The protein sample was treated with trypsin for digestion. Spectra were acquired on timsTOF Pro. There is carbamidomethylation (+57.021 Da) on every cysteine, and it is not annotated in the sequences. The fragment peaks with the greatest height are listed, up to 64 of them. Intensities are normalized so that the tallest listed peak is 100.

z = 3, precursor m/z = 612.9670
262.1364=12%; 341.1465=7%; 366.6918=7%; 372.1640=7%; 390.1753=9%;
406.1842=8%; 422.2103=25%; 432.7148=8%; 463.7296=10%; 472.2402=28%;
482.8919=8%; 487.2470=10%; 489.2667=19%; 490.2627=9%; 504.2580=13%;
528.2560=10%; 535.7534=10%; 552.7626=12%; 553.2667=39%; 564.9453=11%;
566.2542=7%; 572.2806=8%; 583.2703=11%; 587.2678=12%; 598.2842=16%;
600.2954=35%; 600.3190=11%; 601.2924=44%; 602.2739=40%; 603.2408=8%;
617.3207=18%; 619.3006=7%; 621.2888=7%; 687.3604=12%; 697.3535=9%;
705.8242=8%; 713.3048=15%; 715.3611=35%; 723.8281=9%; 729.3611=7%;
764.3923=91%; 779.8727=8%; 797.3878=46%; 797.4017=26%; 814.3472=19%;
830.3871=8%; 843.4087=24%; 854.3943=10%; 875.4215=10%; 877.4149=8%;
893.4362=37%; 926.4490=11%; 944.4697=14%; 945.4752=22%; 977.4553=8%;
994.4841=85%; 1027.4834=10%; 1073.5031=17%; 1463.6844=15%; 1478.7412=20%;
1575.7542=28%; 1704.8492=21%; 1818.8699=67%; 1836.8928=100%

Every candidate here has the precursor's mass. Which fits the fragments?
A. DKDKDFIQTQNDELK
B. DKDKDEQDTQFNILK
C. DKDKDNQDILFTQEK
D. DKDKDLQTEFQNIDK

Option D. Counting the matched b and y ions gives 5 for A, 4 for B, 4 for C and 16 for D.

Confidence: 0.99
Marked peaks:
y2 262.14
y4 489.27
y5 617.32
y6 764.39
y7 893.44
y8 994.48
y12 1478.74
y13^2 797.39
b4 487.25
b5 602.27
b6 715.36
b7 843.41
b7^2 422.21
b8 944.47
b9 1073.50
b13 1575.75
y4-NH3 472.24
y5-NH3 600.30
y7-H2O 875.42
y8-NH3 977.46
y9-H2O^2 552.76
y9-NH3^2 553.27
y14-NH3 1704.85
b3-H2O 341.15
b6-H2O 697.35
b8-H2O 926.45
b8-H2O^2 463.73
b9-H2O^2 528.26
b13-NH3^2 779.87
a6 687.36
prec 1836.89
FQN internal 390.18